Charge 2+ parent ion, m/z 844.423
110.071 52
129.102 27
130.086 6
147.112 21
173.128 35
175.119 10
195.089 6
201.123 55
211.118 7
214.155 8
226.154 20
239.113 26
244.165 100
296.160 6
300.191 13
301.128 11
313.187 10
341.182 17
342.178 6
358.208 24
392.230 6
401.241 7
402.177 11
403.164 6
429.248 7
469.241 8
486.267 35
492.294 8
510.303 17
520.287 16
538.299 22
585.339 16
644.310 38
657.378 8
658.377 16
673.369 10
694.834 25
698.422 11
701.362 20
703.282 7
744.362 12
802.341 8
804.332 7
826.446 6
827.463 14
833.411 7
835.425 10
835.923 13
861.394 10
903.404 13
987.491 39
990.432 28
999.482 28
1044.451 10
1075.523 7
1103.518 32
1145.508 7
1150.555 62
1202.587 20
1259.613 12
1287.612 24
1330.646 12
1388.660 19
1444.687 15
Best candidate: SLVTHYC(cam)ELVGANPK
Certainty: 99%
Explained intensity: 85%
Protein match: N-terminal kinase-like protein (Scyl1, Q9EQC5)
Position in protein: 235-249
Organism: Mus musculus
Order not shown by the fragments: S1-L2
Annotation: 110.07 H immonium; 129.10 y1-H2O+; 130.09 y1-NH3+; 147.11 y1+; 173.13 a2+; 201.12 b2+; 211.12 internal TH-CO; 226.15 y2-H2O+; 239.11 internal TH; 244.17 y2+; 300.19 b3+; 301.13 internal HY; 341.18 y3-NH3+; 342.18 internal VGAN; 358.21 y3+; 401.24 b4+; 402.18 internal THY; 403.16 internal C(cam)EL; 429.25 y4+; 469.24 y5-NH3+; 486.27 y5+; 510.30 a5+; 520.29 b5-H2O+; 538.30 b5+; 585.34 y6+; 644.31 y11++; 673.37 a6+; 694.83 y12++; 698.42 y7+; 701.36 b6+; 744.36 y13++; 827.46 y8+; 835.43 prec-H2O++; 835.92 prec-H2O++ isotope; 861.39 b7+; 987.49 y9+; 990.43 b8+; 1075.52 a9+; 1103.52 b9+; 1150.56 y10+; 1202.59 b10+; 1259.61 b11+; 1287.61 y11+; 1330.65 b12+; 1388.66 y12+; 1444.69 b13+

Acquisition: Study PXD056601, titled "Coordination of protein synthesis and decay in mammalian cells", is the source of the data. organism=Mus musculus. For digestion, trypsin was used. Measured on Orbitrap Exploris 480 (HCD).